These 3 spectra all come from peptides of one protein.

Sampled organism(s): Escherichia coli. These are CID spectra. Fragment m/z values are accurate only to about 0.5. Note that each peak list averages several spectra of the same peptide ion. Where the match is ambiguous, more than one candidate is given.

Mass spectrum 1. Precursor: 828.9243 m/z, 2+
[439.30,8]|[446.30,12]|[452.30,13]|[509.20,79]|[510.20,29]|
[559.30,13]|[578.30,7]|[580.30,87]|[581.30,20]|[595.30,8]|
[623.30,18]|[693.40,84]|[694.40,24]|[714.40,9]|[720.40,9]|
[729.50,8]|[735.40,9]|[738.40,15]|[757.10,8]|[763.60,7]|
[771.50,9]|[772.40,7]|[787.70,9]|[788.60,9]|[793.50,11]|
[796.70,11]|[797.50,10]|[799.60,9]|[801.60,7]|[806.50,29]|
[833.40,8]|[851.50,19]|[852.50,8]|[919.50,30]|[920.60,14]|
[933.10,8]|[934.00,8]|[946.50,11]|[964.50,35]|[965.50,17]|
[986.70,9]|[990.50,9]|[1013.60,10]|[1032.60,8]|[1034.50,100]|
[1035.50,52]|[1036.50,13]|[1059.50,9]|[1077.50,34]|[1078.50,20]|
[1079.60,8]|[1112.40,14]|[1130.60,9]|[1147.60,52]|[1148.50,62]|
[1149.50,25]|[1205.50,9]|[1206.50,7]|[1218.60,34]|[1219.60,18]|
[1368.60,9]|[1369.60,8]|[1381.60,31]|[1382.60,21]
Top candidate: M(+15.99)GAYAIDLLLAGYGGR, 0.99
Fragment annotation: 439.30: b(4); 452.30: y(4); 509.20: y(5); 510.20: b(5); 580.30: y(6); 581.30: y(6) isotope; 595.30: a(6); 623.30: b(6); 693.40: y(7); 694.40: y(7) isotope; 738.40: b(7); 806.50: y(8); 833.40: b(8)-H2O; 851.50: b(8); 852.50: b(8) isotope; 919.50: y(9); 920.60: y(9) isotope; 946.50: b(9)-H2O; 964.50: b(9); 965.50: b(9) isotope; 1034.50: y(10); 1035.50: y(10) isotope; 1059.50: b(10)-H2O; 1077.50: b(10); 1078.50: b(10) isotope; 1130.60: b(11)-H2O or y(11)-NH3; 1147.60: y(11); 1148.50: b(11); 1149.50: b(11) isotope; 1205.50: b(12); 1206.50: b(12) isotope; 1218.60: y(12); 1219.60: y(12) isotope; 1368.60: b(13); 1369.60: b(13) isotope; 1381.60: y(13); 1382.60: y(13) isotope

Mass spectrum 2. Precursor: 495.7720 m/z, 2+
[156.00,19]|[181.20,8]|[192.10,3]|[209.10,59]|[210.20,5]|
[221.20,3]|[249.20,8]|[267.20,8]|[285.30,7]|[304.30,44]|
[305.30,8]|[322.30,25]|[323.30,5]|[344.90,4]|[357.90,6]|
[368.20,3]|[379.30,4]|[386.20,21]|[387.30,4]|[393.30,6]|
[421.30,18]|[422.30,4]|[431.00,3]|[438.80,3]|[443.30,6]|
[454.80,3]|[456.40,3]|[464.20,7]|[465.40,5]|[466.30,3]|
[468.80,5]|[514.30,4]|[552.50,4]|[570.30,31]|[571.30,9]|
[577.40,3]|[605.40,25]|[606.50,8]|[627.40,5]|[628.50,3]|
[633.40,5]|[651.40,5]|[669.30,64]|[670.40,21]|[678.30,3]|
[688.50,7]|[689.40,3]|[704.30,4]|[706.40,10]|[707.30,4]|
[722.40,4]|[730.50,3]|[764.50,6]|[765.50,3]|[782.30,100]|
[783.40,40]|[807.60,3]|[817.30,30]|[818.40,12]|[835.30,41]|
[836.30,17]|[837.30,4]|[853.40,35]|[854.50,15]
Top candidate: HAIVAITEH, 0.99
Fragment annotation: 156.00: y(1); 181.20: a(2); 209.10: b(2); 267.20: y(2)-H2O; 285.30: y(2); 304.30: b(3)-H2O; 322.30: b(3); 368.20: y(3)-H2O; 386.20: y(3); 387.30: y(3) isotope; 421.30: b(4); 422.30: b(4) isotope; 570.30: y(5); 571.30: y(5) isotope; 605.40: b(6); 606.50: b(6) isotope; 651.40: y(6)-H2O; 669.30: y(6); 670.40: y(6) isotope; 688.50: b(7)-H2O; 689.40: b(7)-H2O isotope; 706.40: b(7); 707.30: b(7) isotope; 764.50: y(7)-H2O; 765.50: y(7)-H2O isotope; 782.30: y(7); 783.40: y(7) isotope; 835.30: b(8); 836.30: b(8) isotope; 853.40: y(8); 854.50: y(8) isotope

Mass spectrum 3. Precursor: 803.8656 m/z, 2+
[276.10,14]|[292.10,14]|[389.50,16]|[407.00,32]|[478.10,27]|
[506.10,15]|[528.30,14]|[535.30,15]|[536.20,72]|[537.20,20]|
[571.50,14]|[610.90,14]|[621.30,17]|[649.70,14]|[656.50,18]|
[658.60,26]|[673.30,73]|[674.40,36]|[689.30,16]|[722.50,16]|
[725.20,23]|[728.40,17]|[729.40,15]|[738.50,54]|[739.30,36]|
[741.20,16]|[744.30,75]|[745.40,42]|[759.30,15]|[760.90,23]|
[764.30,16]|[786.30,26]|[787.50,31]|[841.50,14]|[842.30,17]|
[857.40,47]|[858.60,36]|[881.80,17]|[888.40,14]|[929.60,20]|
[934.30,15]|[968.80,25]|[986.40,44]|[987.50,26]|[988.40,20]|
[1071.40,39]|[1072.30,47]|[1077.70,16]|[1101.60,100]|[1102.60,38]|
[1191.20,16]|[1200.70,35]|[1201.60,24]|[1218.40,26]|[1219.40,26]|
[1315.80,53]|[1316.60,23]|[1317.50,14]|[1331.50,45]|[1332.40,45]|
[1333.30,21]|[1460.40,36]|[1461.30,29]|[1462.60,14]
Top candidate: MC(+57.02)DVDELAHFIEK, 0.99
Fragment annotation: 276.10: y(2); 292.10: b(2); 407.00: b(3); 478.10: a(4); 506.10: b(4); 536.20: y(4); 537.20: y(4) isotope; 673.30: y(5); 674.40: y(5) isotope; 738.50: y(12)^2; 744.30: y(6); 745.40: y(6) isotope; 857.40: y(7); 934.30: b(8); 986.40: y(8); 987.50: y(8) isotope; 1071.40: b(9); 1101.60: y(9); 1102.60: y(9) isotope; 1200.70: y(10); 1201.60: y(10) isotope; 1218.40: b(10); 1331.50: b(11); 1332.40: b(11) isotope; 1460.40: b(12); 1461.30: b(12) isotope

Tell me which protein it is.
ATP-dependent 6-phosphofructokinase isozyme 1 (pfkA, P0A796).

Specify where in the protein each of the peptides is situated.
HAIVAITEH (216-224), MCDVDELAHFIEK (225-237), MGAYAIDLLLAGYGGR (268-283).

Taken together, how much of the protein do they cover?
Coverage: 38 of 320 residues, 12%.